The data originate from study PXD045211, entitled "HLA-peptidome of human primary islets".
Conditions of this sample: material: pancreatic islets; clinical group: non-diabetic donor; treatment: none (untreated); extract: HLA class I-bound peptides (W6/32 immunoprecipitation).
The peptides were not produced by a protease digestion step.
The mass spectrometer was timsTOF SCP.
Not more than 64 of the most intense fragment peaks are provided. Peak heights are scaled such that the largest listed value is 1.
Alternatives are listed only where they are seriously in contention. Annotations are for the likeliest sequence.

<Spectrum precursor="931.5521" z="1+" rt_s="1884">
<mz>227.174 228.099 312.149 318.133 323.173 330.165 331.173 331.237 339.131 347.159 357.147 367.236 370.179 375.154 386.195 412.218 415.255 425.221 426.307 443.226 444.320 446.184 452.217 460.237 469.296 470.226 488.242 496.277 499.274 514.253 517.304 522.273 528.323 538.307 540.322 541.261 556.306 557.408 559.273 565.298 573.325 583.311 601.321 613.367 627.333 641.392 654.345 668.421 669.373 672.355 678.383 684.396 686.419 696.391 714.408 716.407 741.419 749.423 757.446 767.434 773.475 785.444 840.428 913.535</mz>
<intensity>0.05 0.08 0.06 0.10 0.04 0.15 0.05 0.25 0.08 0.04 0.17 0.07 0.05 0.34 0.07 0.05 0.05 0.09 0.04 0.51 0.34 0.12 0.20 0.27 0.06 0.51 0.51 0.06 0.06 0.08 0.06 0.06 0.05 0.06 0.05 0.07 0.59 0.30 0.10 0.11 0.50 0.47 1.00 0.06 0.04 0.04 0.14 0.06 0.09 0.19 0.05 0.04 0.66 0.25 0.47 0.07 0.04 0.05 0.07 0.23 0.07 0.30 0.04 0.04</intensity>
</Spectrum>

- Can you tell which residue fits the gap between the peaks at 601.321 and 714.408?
  A difference of 113.087 is observed; it matches leucine or isoleucine (L/I), residue mass 113.084.

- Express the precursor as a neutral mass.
  With 1.00728 as the proton mass, (m/z − 1.00728) × 1 = 930.545 Da.

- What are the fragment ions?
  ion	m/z
y(3)	331.24
y(4)	444.32
y(5)	557.41
y(7)	773.48
b(4)	375.15
b(5)	488.24
b(6)	601.32
b(7)	714.41
b(8)	785.44
y(4)-18	426.31
b(4)-18	357.15
b(5)-18	470.23
b(6)-18	583.31
b(7)-18	696.39
b(8)-18	767.43
a(4)	347.16
a(5)	460.24
a(6)	573.33
a(7)	686.42
a(8)	757.45
p-18	913.54
internal LL	227.17
internal TSE	318.13
internal SEL	330.17
internal SEL 13C	331.17

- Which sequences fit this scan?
  GTSELLLAK
Estimated probability: 99%
Next best: n/a

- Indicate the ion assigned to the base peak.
  m/z 601.321 corresponds to b(6), i.e. the first 6 residues (GTSELL), charge 1+.

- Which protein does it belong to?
  Arf-GAP with SH3 domain, ANK repeat and PH domain-containing protein 1 (ASAP1, Q9ULH1), residues 500 to 508; number of other genes with the same peptide: 1.